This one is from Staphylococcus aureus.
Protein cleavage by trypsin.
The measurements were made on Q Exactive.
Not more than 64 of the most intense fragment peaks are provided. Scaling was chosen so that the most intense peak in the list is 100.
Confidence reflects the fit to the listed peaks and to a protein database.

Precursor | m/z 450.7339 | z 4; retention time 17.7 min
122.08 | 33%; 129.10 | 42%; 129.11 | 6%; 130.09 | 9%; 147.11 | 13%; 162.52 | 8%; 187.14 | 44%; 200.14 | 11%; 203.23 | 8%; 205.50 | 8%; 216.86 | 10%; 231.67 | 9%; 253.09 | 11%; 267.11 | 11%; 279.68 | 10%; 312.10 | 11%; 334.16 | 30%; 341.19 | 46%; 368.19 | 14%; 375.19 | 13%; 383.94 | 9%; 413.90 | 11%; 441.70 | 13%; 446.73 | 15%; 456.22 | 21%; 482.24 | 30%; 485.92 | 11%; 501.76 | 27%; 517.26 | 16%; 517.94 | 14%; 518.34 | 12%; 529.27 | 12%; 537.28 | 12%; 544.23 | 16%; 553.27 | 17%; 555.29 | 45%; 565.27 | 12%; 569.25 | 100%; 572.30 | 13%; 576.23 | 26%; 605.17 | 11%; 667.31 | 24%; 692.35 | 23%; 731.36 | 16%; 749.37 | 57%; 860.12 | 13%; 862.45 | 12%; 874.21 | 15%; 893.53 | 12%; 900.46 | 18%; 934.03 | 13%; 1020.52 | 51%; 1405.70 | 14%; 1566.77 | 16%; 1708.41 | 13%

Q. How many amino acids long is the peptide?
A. 17 amino acid residues.

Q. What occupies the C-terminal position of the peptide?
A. Residue: lysine (K).

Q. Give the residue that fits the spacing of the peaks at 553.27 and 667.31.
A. The observed gap, 114.04, agrees with the residue mass of asparagine (N), 114.04.

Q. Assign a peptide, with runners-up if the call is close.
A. SKEHANIGTIGHVDHGK
Conf.: near certain, 99%

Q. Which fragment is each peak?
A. 749.37 [y7], 1020.52 [y10], 341.19 [y3], 555.29 [y5], 129.10 [y1-18], 482.24 [b4], 334.16 [b6^2+], 501.76 [y10-18^2+], 667.31 [b6], 692.35 [y6], 456.22 [y4], 900.46 [precursor^2+], 553.27 [b5], 731.36 [y7-18], 1566.77 [y15-18], 375.19 [y7^2+], 147.11 [y1], 862.45 [y8], 537.28 [y5-18], 267.11 [internal EH], 485.92 [y14^3+], 253.09 [internal DH], 130.09 [y1-17]

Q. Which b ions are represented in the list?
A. b4, b5 and b6.

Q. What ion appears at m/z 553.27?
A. The signal at m/z 553.27 is annotated b5: the first 5 residues (SKEHA), charge 1+.